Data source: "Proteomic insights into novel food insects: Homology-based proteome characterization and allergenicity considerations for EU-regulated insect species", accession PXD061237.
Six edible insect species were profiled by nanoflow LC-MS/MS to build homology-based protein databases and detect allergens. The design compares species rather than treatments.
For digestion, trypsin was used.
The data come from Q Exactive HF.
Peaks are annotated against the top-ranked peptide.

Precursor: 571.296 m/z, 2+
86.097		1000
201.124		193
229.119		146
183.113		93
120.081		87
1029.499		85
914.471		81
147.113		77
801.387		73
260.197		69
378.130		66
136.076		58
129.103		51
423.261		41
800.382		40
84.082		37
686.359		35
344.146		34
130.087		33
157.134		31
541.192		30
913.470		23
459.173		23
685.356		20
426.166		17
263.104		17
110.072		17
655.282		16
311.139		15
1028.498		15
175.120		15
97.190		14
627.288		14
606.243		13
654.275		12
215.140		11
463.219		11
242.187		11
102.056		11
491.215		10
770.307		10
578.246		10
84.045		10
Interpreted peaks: 147.11 = y1 | 260.20 = y2 | 423.26 = y3 | 685.36 = y5 | 800.38 = y6 | 913.47 = y7 | 1028.50 = y8 | 229.12 = b2 | 129.10 = y1-H2O | 130.09 = y1-NH3 | 242.19 = y2-H2O | 201.12 = a2 | 263.10 = DF internal | 311.14 = FY internal | 344.15 = DID internal | 378.13 = DDF internal | 426.17 = DFY internal | 459.17 = DIDD internal | 491.22 = IDDF internal | 541.19 = DDFY internal | 84.08 = imm K-NH3 | 86.10 = imm L/I | 120.08 = imm F | 136.08 = imm Y
Peptide: LDIDDFYLK (confidence 99%)
Modifications: none
Molecular formula: C54H80N10O17
Calculated monoisotopic mass: 1140.5703 Da
Explained intensity: 79%
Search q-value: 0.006
Protein match: Apolipophorins (Q9U943)
Location: 1935-1943